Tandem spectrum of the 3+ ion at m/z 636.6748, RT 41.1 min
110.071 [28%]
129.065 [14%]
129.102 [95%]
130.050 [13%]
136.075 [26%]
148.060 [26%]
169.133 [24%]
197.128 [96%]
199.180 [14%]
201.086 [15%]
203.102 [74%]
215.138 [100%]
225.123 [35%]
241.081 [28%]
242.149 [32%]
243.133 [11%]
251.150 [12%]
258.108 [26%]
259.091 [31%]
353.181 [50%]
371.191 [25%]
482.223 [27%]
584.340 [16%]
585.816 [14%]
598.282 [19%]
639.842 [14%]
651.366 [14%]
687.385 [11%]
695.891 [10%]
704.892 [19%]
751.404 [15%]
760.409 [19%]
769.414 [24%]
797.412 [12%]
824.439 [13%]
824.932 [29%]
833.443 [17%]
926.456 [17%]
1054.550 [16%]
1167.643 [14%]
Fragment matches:
215.138,a2
353.181,b3-18
225.123,b2-18
242.149,internal-LQ
259.091,y2-18
824.932,y14-17(2+)
110.071,H immonium
482.223,b4-18
148.060,y1
258.108,internal-QE
371.191,b3
769.414,y13(2+)
598.282,y5
704.892,y12(2+)
760.409,y13-18(2+)
833.443,y14(2+)
926.456,y8
1054.550,y9
201.086,internal-EA
639.842,y11-17(2+)
1167.643,y10
130.050,y1-18
824.439,y14-18(2+)
797.412,y7
251.150,internal-HI
243.133,b2
695.891,y12-18(2+)
Likeliest peptide: ELQEIQLKEAKHIAEE
Posterior probability: 99%
Other possibilities: n/a
Molecular formula: C83H138N22O29
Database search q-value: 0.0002
From protein: Tropomyosin alpha-3 chain (TPM3, P06753)
Species: Homo sapiens
Measured neutral mass: 1907.003 Da
Stretches of unproven order: E1-L2, I5-Q6, A10-K11, H12-E15

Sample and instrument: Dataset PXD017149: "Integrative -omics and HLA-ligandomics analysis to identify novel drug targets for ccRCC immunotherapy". Sample from Homo sapiens. Sample details: material: tumor tissue; clinical group: clear cell renal cell carcinoma; extract: HLA class II peptides (Tü39 and L243 immunoprecipitation). Digestion protocol: none (no protease). How were the spectra acquired? On LTQ Orbitrap, using HCD.